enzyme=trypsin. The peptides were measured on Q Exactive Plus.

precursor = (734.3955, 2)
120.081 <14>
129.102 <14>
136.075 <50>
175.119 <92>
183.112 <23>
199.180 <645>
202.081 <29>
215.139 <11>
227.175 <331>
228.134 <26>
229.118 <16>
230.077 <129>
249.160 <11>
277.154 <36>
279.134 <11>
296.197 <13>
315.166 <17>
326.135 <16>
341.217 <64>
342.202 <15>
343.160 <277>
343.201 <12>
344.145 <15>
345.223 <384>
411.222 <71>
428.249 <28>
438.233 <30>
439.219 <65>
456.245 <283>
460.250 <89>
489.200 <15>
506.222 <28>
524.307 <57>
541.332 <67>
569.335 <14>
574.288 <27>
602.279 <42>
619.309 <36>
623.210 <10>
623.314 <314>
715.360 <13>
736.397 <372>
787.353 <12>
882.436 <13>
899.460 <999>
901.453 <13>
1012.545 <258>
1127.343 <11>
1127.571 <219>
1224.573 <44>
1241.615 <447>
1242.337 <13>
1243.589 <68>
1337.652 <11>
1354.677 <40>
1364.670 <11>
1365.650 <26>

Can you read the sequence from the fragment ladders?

A neutral mass of 1466.776 Da follows from the precursor at m/z 734.3955 with charge 2+.

The y series is read from the C-terminus and starts from water plus a proton (19.018):
y1 175.119: +156.101 = R
y3 345.223: +170.104 = a gap (could be A + V, or G + L/I, in either order)
y4 460.250: +115.027 = D
y5 623.314: +163.064 = Y
y6 736.397: +113.083 = L/I
y7 899.460: +163.063 = Y
y8 1012.545: +113.085 = L/I
y9 1127.571: +115.026 = D
y10 1241.615: +114.044 = N
Last y -> MH+ (whole peptide): 226.17 = a gap consistent with L/I + L/I

Reading from the N-terminal end, the b series starts at a proton (1.007):
b2 227.175: +226.168 = a gap consistent with L/I + L/I
b3 341.217: +114.042 = N
b4 456.245: +115.028 = D

The steps fix <gap 226.168>NDLYLYD<gap 170.104>R, where a mass stands for residues that they leave open. L stands for leucine or isoleucine, which have the same mass.

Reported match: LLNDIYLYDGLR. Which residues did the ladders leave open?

226.168: LL, 226.168 by calculation
170.104: GL, 170.106 by calculation
The peptide's calculated mass is 1466.777 Da.

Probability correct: 99%
Fragment matches:
136.08 → immonium Y
175.12 → y1+
199.18 → a2+
202.08 → ND-CO internal
227.18 → b2+
228.13 → LN internal
229.12 → DI internal
230.08 → ND internal
249.16 → IY-CO internal
277.15 → IY internal
341.22 → b3+
343.16 → LND internal
345.22 → y3+
428.25 → a4+
438.23 → b4-H2O+
439.22 → b4-NH3+
456.25 → b4+
460.25 → y4+
506.22 → NDIY internal
623.31 → y5+
715.36 → b6-NH3+
736.40 → y6+
882.44 → y7-NH3+
899.46 → y7+
1012.55 → y8+
1127.57 → y9+
1241.62 → y10+